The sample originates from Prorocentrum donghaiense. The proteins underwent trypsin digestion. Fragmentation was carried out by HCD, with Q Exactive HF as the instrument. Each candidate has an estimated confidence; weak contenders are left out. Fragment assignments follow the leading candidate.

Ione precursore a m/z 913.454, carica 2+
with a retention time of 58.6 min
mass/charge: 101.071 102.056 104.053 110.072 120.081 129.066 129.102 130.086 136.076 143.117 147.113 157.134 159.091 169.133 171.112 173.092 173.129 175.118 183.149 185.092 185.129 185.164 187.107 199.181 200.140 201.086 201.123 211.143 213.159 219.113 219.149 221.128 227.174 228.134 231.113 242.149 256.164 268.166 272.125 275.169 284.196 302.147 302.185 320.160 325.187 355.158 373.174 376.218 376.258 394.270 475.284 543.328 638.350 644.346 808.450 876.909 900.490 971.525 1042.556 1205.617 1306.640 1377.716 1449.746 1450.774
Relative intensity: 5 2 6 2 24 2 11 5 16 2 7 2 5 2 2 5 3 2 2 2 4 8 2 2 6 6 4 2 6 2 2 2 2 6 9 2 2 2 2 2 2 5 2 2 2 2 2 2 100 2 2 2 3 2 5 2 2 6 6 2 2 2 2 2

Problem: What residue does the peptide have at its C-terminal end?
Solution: That is lysine (K).

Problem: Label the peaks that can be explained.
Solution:
120.081  F immonium
136.076  Y immonium
129.102  y1-H2O
231.113  b2-H2O
147.113  y1
200.140  y2-H2O
1042.556  y10
228.134  VGA internal
971.525  y9
302.147  b3-H2O
808.450  y8
130.086  y1-NH3
201.123  y2-NH3
638.350  y6
221.128  a2
275.169  y3
475.284  y5
1205.617  y11
320.160  b3
102.056  E immonium
1377.716  y13
373.174  TAEA internal
272.125  AEA internal

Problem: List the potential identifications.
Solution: FTAEATYAYGIYTVGAK
Chance of being right: 99%

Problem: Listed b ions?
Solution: b3.

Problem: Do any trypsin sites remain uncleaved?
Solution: No missed cleavages.

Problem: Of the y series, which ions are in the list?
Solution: y1, y3, y5, y6, y8, y9, y10, y11 and y13.